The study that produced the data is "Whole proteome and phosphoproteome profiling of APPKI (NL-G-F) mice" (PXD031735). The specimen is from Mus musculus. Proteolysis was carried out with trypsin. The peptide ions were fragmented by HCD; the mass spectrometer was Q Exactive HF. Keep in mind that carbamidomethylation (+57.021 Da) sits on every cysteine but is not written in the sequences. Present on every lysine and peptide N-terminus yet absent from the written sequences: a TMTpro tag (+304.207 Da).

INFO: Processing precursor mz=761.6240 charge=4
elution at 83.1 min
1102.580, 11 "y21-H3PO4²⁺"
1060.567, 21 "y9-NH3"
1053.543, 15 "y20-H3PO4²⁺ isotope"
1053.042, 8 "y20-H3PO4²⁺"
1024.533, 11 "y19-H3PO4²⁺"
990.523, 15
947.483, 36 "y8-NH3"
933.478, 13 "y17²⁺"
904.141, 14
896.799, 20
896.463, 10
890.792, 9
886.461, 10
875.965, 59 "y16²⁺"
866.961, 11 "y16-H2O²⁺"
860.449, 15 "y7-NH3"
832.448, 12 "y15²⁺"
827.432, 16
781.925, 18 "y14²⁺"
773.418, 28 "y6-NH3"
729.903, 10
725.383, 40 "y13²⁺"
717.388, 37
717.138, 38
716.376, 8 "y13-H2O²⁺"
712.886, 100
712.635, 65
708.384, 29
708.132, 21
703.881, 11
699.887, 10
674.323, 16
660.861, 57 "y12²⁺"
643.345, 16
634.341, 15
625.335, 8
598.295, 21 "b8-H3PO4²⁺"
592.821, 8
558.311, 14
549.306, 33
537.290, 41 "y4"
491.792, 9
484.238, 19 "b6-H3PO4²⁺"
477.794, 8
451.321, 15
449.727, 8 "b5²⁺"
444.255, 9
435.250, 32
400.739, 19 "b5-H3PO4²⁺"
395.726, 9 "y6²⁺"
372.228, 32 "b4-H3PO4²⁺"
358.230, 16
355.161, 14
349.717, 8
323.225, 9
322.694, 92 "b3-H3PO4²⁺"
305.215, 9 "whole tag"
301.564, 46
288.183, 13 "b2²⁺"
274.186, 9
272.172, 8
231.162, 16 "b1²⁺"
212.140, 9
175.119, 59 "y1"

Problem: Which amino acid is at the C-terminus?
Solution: It is arginine (R).

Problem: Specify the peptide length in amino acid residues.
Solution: The peptide has 24 residues.

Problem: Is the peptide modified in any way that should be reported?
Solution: Yes, the peptide carries phosphorylation on S3 and phosphorylation on S6.

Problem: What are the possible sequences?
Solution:
* RNS[Phospho]VGS[Phospho]LDSTIEGSVISSPRPHQR (85%)
* RNS[Phospho]VGSLDS[Phospho]TIEGSVISSPRPHQR (10%)

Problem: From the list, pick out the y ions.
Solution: y1, y4, y6, y12, y13, y14, y15, y16 and y17.

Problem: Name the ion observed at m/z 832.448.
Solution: The identity of the m/z 832.448 peak is y15²⁺: the last 15 residues (TIEGSVISSPRPHQR), charge 2+.

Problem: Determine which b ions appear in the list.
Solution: b1, b2 and b5.